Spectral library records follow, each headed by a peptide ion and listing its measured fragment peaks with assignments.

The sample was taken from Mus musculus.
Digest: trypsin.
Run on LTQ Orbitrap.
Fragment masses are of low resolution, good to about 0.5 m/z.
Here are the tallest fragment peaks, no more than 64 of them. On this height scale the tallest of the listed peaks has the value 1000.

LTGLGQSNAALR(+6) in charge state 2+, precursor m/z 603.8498
301.27=94
357.38=87
365.19=102 (y3)
385.20=186 (b4)
424.45=103
433.22=943
433.88=559
479.22=181
496.79=327 (y10++)
498.68=162
505.40=229
509.73=90
513.86=110
543.40=96
547.53=199 (y11++)
550.30=127 (y5)
553.34=111 (b6-NH3)
558.51=150
567.09=104
579.02=91
581.10=154
582.68=107
583.74=117
585.50=508
586.44=435
589.17=369
590.21=151
590.85=144
591.94=357
593.35=190
594.72=1000 (precursor-H2O++)
595.39=838
596.10=130
622.54=85
637.34=422 (y6)
638.50=107 (y6 iso1)
645.69=136
660.99=145
668.07=101
673.04=100
678.74=99
697.89=104
702.81=122
705.55=174
712.19=105
718.53=400
752.47=157
755.26=99
755.88=98
761.42=285
765.50=137 (y7)
768.49=342
769.43=187
822.56=528 (y8)
823.56=228 (y8 iso1)
865.47=595
866.42=284
907.44=125
908.30=84
992.56=186 (y10)
996.68=167
1009.64=109
1026.53=101 (b11)
1027.42=93
Chance of being right: 99%

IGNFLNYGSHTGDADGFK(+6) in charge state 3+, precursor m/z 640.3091
285.22=76 (b3)
357.06=116 (y3)
358.42=44
387.15=65
404.16=100 (a4)
412.10=62
415.05=70
416.00=41
432.02=110
458.19=98
475.18=100
477.18=48 (y9++)
540.27=62
543.33=63 (y5)
545.21=90 (b5)
546.05=48
549.21=194 (y11++)
550.00=44
572.15=58
572.78=48
577.77=103
583.54=82
585.45=39
619.52=47
622.03=115
622.95=136
628.65=440
629.69=81
630.71=221 (y12++)
631.39=233
678.89=157 (y13-H2O++)
679.79=53
686.08=51
687.68=602 (y13++)
688.29=350
715.24=63
735.20=138
735.86=135
744.15=1000 (y14++)
744.81=640
745.50=58
764.39=43
773.08=90 (b15-H2O++)
781.80=69 (b15++)
805.26=43
809.16=75
816.45=56 (y8)
817.67=427 (y15++)
818.38=323
823.41=38
866.13=78
867.07=87
873.63=43
874.69=525
875.32=396 (y16++)
875.92=75
885.49=50
886.56=36
894.62=257 (y17-H2O++)
895.48=125
903.21=741 (y17++)
903.95=556
908.60=49
909.35=49
Chance of being right: 99%